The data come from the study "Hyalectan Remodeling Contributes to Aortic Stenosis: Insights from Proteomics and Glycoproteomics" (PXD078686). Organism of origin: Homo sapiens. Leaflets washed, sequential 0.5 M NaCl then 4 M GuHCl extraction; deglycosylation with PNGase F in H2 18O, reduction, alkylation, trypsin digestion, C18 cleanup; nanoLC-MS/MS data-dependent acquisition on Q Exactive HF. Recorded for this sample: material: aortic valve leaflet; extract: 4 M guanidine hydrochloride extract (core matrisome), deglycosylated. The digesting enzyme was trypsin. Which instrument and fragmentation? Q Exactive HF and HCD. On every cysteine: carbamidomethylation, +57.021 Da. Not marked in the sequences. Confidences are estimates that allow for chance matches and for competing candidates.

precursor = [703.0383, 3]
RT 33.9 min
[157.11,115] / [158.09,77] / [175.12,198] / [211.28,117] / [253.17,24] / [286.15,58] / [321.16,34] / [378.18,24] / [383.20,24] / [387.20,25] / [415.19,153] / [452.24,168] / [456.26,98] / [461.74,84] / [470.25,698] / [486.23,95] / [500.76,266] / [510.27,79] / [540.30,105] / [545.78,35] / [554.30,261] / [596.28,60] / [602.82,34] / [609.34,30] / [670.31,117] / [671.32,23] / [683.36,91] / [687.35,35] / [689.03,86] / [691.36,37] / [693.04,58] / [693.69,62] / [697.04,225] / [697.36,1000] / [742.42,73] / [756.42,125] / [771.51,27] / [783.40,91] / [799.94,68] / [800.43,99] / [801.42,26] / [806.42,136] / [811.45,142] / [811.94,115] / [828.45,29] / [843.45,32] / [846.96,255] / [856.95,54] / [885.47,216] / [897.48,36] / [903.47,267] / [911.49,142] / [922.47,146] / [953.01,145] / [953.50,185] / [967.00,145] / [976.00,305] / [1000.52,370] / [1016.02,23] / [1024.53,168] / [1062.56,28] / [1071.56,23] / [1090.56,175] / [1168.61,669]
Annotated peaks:
y1 +R	175.12
y6	596.28
y8 +PI	806.42
y9 +P	903.47
y9(2+)	452.24
y10 +P	1000.52
y10(2+)	500.76
y11 +A	1071.56
y12 +P	1168.61
y16(2+)	811.45
y17(2+) +A	846.96
y18(2+) +E	911.49
y19(2+) +E	976.00
b2 +RE	286.15
b3 +E	415.19
b4 +A	486.23
b7 +PSL	783.40
b8(2+) +R	470.25
b10(2+) +PA	554.30
b11(2+) +P	602.82
b14(2+) +PPI	756.42
b15(2+) +S	799.94
b16(2+) +G	828.45
b17(2+) +G	856.95
b18(2+) +G	885.47
b19(2+) +Y	967.00
y1-H2O	157.11
y1-NH3	158.09
y2-NH3	321.16
y3-NH3	378.18
y7-H2O	691.36
b7-H2O(2+)	383.20
b8-NH3	922.47
b8-NH3(2+)	461.74
b9-NH3(2+)	510.27
b10-NH3	1090.56
b10-NH3(2+)	545.78
a3	387.20
prec-H2O(3+)	697.04
prec-NH3(3+)	697.36
b15(2+) isotope	800.43
Best candidate: REEAPSLRPAPPPISGGGYR
Posterior probability: 99%
Precursor error: -1.9 ppm
Bonds covered: 16 of 19
From protein: Fibrinogen beta chain (FGB, P02675)
Taxon: Homo sapiens
Measured neutral mass: 2106.093 Da
Residues whose order the peaks leave open: P5-L7, P13-I14